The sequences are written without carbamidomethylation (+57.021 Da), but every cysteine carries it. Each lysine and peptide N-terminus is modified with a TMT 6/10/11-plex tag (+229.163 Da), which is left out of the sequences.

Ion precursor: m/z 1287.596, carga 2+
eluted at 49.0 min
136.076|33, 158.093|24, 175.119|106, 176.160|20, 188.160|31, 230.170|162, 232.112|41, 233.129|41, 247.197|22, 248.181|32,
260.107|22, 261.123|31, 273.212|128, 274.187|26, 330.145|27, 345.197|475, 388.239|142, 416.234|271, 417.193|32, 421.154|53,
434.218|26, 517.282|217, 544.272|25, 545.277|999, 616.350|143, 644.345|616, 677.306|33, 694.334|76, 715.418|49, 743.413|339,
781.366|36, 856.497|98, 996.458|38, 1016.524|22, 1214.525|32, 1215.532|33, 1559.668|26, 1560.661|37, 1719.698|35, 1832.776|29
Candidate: DAEVVLCGGTESMSQSPYCVR
Certainty: 0.99
Next best: none
Calculated mass: 2573.1763 Da
Intensity explained: 91%
Cleavages seen: 14 of 20
From protein: 3-ketoacyl-CoA thiolase, mitochondrial (Acaa2, Q8BWT1)
Protein positions: 110-130
Taxon: Mus musculus
Stretches of unproven order: G8-E11, S12-M13, S14-Q15, P17-Y18
Annotation: Y immonium 136.076, y1-NH3 158.093, y1 175.119, tag ion 230.170, int CV-CO 232.112, int PY-CO 233.129, int CV 260.107, int PY 261.123, y2 274.187, b1 345.197, a2 388.239, b2 416.234, y3-NH3 417.193, int PYC 421.154, y3 434.218, a3 517.282, b3 545.277, a4 616.350, b4 644.345, y5-NH3 677.306, y5 694.334, a5 715.418, b5 743.413, y6 781.366, b6 856.497, y8 996.458, b7 1016.524, y10 1214.525, y10+i 1215.532

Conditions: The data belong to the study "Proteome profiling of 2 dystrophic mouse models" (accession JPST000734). The sample derives from Mus musculus. Sample conditions: strain: C57BL/6 background; material: tibialis anterior muscle; health: mixed: healthy and Duchenne muscular dystrophy models; time: 16 weeks of age; multiplexed genotypes: wild type, mdx, mdx52 (3 mice each); fraction: IEF fraction 20. Cleavage enzyme: trypsin. Precursors were fragmented using HCD; instrument: Q Exactive.